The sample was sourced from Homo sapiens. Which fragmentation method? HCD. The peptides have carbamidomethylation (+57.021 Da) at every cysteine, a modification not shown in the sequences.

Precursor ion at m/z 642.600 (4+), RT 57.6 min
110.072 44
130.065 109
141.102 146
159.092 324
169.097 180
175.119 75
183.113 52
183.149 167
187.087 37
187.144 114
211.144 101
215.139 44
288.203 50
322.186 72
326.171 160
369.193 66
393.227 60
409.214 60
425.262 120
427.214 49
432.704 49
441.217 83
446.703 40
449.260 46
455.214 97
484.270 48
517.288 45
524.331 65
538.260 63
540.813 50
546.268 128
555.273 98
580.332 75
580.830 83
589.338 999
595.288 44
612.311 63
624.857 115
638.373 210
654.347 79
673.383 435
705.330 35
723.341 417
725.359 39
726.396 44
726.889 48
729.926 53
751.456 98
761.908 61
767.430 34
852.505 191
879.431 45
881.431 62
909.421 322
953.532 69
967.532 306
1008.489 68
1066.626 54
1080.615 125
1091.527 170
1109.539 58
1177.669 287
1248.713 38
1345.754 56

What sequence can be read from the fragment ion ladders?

At charge 4+, a precursor m/z of 642.600 gives a neutral mass of 2566.371 Da.

y-ion ladder, read starting at the C-terminus, from H2O plus a proton (19.018):
y1 175.119: +156.101 = R
y2 288.203: +113.084 = L/I
y3 425.262: +137.059 = H
y4 524.331: +99.069 = V
y5 638.373: +114.042 = N
y6 751.456: +113.083 = L/I
y7 852.505: +101.049 = T
y8 967.532: +115.027 = D
y9 1080.615: +113.083 = L/I
y10 1177.669: +97.054 = P
y11 1248.713: +71.044 = A
y12 1345.754: +97.041 = P
The gap from the last y ion to the whole peptide (MH+) is 1221.62, which corresponds to a stretch of undetermined residues

b ions read from the N-terminal end; the starting point is a proton (1.007):
b 322.186: +321.179 = a stretch of undetermined residues
b 538.260: +216.074 = possibly D + T, or E + S (order not shown)
b 595.288: +57.028 = G
b 723.341: +128.053 = Q
b 909.421: +186.080 = W
b 1008.489: +99.068 = V
b 1109.539: +101.050 = T

The complement of y 1345.754 lies 113.09 from b 1109.539: L/I

Partial sequence: <321.179><216.074>GQWVTLPAPLDTLNVHLR. I and L are not distinguished.

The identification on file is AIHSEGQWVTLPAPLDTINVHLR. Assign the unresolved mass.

- AIH: calculated 321.180, observed 321.179
- SE: calculated 216.075, observed 216.074
The whole peptide comes to 2566.366 Da, against 2566.371 measured.

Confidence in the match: 0.99
Fragment ions: imm(H) (110.07) | internal-PA-CO (141.10) | imm(W) (159.09) | internal-PA (169.10) | y1 (175.12) | internal-LP-CO (183.15) | internal-TL-CO (187.14) | internal-LP (211.14) | internal-TL (215.14) | y2 (288.20) | b3 (322.19) | internal-PLD (326.17) | y10³⁺ (393.23) | y3 (425.26) | b8-NH3²⁺ (446.70) | y12³⁺ (449.26) | b8²⁺ (455.21) | y8²⁺ (484.27) | y4 (524.33) | b5 (538.26) | y9²⁺ (540.81) | b10-H2O²⁺ (546.27) | b10²⁺ (555.27) | y10-H2O²⁺ (580.33) | y10-NH3²⁺ (580.83) | y10²⁺ (589.34) | b6 (595.29) | y11²⁺ (624.86) | y5 (638.37) | internal-PLDTIN (654.35) | y12²⁺ (673.38) | b7-H2O (705.33) | b7 (723.34) | y13²⁺ (729.93) | y6 (751.46) | y7 (852.51) | a8 (881.43) | b8 (909.42) | y8 (967.53) | b9 (1008.49) | y9 (1080.62) | b10-H2O (1091.53) | b10 (1109.54) | y10 (1177.67) | y11 (1248.71) | y12 (1345.75)